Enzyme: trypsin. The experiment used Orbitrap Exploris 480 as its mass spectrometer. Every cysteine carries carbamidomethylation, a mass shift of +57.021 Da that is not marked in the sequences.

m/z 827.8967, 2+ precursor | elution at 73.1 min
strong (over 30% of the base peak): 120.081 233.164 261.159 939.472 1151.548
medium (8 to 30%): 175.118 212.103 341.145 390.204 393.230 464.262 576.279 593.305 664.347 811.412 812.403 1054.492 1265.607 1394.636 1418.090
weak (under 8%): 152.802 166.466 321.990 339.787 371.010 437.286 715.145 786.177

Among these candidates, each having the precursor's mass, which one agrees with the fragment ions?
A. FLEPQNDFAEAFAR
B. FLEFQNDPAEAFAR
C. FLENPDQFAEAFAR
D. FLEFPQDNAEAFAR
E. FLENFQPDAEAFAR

Candidate C, FLENPDQFAEAFAR.

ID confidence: very strong, 99%
Identified fragments: 1151.548 = y10; 233.164 = a2; 261.159 = b2; 120.081 = Imm-F; 939.472 = y8; 811.412 = y7; 664.347 = y6; 576.279 = y10^2+; 1265.607 = y11; 1394.636 = y12; 1054.492 = y9; 464.262 = y4; 212.103 = internal NP; 390.204 = b3; 593.305 = y5; 341.145 = internal ENP; 393.230 = y3; 175.118 = y1